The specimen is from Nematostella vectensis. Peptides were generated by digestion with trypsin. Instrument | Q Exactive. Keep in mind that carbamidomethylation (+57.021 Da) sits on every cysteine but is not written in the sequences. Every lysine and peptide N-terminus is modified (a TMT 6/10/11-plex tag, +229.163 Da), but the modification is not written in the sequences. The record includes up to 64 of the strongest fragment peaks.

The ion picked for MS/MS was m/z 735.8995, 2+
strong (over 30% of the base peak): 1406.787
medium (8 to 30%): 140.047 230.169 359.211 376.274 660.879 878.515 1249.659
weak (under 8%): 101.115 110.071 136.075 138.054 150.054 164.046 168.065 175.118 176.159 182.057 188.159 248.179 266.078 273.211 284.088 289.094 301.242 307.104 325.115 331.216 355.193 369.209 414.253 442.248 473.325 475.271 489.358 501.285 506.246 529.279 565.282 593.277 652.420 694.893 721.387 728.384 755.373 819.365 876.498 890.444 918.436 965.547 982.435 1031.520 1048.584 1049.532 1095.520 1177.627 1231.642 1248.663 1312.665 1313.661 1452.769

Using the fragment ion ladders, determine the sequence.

The 2+ precursor ion, m/z 735.8995, has neutral mass 1469.784 Da.

y series, read from the C-terminus, starting from water plus a proton (19.018):
y1 376.274: +357.256 = K(+229.16)
y2 489.358: +113.084 = L/I
y3 652.420: +163.062 = Y
y5 878.515: +226.095 = perhaps E + P (order unknown)
y6 965.547: +87.032 = S
Mass difference, last y ion to MH+: 505.24 = perhaps E + M(+15.99), after taking off the terminal +229.16 (order unknown)

The b ladder begins at 1.007 (a proton) and is read from the N-terminus:
b1 359.211: +358.204 = E with the terminal +229.16
b2 506.246: +147.035 = M(+15.99)
b3 593.277: +87.031 = S
b5 819.365: +226.088 = perhaps E + P (order unknown)
b6 982.435: +163.070 = Y
b7 1095.520: +113.085 = L/I
From the end of the b ladder to the whole peptide (MH+, less water): 357.26 = K(+229.16)

Result: EM(+15.99)S{226.088}YLK, incomplete where a mass is shown. Each L may be isoleucine.

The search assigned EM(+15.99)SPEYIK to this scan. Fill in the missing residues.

Gap 226.088 -> PE (226.095)
Calculated mass 1469.784 Da; observed 1469.784 Da.

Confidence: high
Fragment annotation: 136.075 is imm Y; 230.169 is cleaved tag; 331.216 is a1; 359.211 is b1; 376.274 is y1; 442.248 is b2-CH4SO; 489.358 is y2; 506.246 is b2; 529.279 is b3-CH4SO; 565.282 is a3; 593.277 is b3; 652.420 is y3; 755.373 is b5-CH4SO; 819.365 is b5; 878.515 is y5; 918.436 is b6-CH4SO; 965.547 is y6; 982.435 is b6; 1031.520 is b7-CH4SO; 1048.584 is y7-CH4SO; 1095.520 is b7